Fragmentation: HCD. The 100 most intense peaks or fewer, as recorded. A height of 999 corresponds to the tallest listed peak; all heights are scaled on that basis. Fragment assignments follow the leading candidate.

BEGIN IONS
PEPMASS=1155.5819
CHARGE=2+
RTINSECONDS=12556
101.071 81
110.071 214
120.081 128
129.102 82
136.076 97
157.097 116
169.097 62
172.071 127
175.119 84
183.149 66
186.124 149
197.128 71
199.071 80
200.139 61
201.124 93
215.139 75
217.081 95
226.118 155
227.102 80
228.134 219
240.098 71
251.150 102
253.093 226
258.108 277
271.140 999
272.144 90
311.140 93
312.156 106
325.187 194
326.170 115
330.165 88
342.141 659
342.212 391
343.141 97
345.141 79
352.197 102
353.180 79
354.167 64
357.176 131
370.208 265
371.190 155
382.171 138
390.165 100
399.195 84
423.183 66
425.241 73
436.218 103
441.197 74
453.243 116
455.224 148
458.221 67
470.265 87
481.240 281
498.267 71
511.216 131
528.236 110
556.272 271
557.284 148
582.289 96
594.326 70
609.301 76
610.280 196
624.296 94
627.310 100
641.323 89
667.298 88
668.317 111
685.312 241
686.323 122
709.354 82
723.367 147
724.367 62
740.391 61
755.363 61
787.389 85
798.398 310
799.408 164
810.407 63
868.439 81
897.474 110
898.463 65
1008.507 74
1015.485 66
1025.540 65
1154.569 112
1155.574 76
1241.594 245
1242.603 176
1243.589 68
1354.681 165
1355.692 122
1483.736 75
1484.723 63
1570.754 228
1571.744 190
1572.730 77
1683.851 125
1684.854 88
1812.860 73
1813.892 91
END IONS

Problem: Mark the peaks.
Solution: y3 +HDA 342.141 | y4 +L 455.224 | y5 +T 556.272 | y6 +E 685.312 | y7 +L 798.398 | y8 +V 897.474 | y11 +SEQ 1241.594 | y12 +L 1354.681 | y13 +E 1483.736 | y14 +S 1570.754 | y15 +L 1683.851 | b2 +VG 157.097 | b3 +N 271.140 | b4 +V 370.208 | b5 +Q 498.267 | b6 +E 627.310 | b7 +L 740.391 | y6-H2O 667.298 | y9-NH3 1008.507 | b4-H2O 352.197 | b4-NH3 353.180 | b5-NH3 481.240 | b6-H2O 609.301 | b6-NH3 610.280 | b7-NH3 723.367 | b8-NH3 810.407 | a2 129.102 | a4 342.212 | p 2+ 1155.574 | internal-GN 172.071 | internal-TL-H2O 197.128 | internal-SE-H2O 199.071 | internal-VQ-CO 200.139 | internal-LS 201.124 | internal-TL 215.139 | internal-SE 217.081 | internal-VQ 228.134 | internal-QE-H2O 240.098 | internal-LH 251.150 | internal-HD 253.093 | internal-QE 258.108 | internal-ELS-H2O 312.156 | internal-ELS 330.165 | internal-SEQ 345.141 | internal-VQE 357.176 | internal-QEL 371.190 | internal-QELS 458.221 | Q immonium 101.071 | H immonium 110.071 | b3 M+1 272.144 | y3 M+1 343.141 | b7-NH3 M+1 724.367 | y7 M+1 799.408 | y11 M+1 1242.603 | y12 M+1 1355.692 | y14 M+1 1571.744 | y15 M+1 1684.854

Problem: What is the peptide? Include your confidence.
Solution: VGNVQELSELSEQVLETLHDA - high